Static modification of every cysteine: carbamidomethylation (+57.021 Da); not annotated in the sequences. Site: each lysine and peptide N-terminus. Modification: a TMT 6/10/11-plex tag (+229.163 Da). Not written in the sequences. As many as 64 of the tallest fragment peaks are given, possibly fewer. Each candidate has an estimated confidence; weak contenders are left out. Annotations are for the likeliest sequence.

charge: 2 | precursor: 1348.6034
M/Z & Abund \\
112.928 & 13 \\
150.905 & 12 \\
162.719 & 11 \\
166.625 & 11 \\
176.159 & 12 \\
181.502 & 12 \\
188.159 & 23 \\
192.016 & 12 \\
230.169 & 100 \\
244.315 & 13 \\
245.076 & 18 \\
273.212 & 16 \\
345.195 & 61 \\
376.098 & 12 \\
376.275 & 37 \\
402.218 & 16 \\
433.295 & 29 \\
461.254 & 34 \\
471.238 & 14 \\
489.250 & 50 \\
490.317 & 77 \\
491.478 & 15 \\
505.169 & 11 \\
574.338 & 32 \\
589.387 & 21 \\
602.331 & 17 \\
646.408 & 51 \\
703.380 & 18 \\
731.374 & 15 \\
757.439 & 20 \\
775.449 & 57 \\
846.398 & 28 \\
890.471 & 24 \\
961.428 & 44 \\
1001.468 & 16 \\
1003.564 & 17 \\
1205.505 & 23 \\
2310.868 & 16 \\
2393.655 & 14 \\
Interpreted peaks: 230.169 is whole tag, 245.076 is ED internal, 345.195 is b1, 376.275 is y1, 402.218 is b2, 433.295 is y2, 461.254 is a3, 471.238 is b3-H2O, 489.250 is b3, 490.317 is y3, 574.338 is a4, 589.387 is y4, 602.331 is b4, 646.408 is y5, 703.380 is a5, 731.374 is b5, 757.439 is y6-H2O, 775.449 is y6, 846.398 is b6, 890.471 is y7, 961.428 is b7, 1003.564 is y8, 1205.505 is b9
Top candidate: DGSLEDDEDEEDDLDEGVGGK, confident
Elemental formula: C103[13C]8H172N24[15N]2O51
Monoisotopic mass: 2695.1874 Da
Precursor error: +1.8 ppm
Explained intensity: 79%
Bond coverage: 16 of 20
From protein: General transcription factor 3C polypeptide 1 (GTF3C1, Q12789)
Protein positions: 1609-1629
Species: Homo sapiens
Precursor neutral mass: 2695.192 Da

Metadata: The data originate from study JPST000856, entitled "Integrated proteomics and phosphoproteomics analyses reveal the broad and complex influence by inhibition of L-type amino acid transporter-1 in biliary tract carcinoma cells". The sample was sourced from Homo sapiens. Recorded for this sample: strain: KKU-213; material: biliary tract cancer cells; extract: whole proteome. Protease used: trypsin. What were the spectra measured on? Q Exactive.